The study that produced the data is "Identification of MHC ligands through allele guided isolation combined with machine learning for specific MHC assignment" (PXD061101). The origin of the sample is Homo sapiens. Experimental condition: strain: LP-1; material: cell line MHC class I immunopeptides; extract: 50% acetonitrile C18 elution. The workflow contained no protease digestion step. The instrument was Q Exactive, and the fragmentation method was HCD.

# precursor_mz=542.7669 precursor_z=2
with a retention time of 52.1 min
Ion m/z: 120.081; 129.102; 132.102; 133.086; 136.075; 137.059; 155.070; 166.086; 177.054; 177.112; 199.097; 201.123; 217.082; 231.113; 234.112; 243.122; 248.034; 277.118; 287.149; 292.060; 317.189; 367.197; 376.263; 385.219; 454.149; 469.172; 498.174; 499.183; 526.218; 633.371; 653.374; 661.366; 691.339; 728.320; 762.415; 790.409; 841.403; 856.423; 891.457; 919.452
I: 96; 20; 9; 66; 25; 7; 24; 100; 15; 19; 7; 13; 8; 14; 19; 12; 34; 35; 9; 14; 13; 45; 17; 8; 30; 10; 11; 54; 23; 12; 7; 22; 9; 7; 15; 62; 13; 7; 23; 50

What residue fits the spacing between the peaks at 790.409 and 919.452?
Here the gap is 129.043, a match for glutamate (E) with its residue mass of 129.043.

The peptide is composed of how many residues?
It contains 8 residues.

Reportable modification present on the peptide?
No reportable modification.

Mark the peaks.
166.086 y1; 856.423 y6; 385.219 b3; 661.366 b5; 790.409 b6; 919.452 b7; 277.118 y2-18; 201.123 a2; 633.371 a5; 762.415 a6; 891.457 a7; 120.081 immonium F; 136.075 immonium Y

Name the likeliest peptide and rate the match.
VERYLEEF
Est. probability: 0.98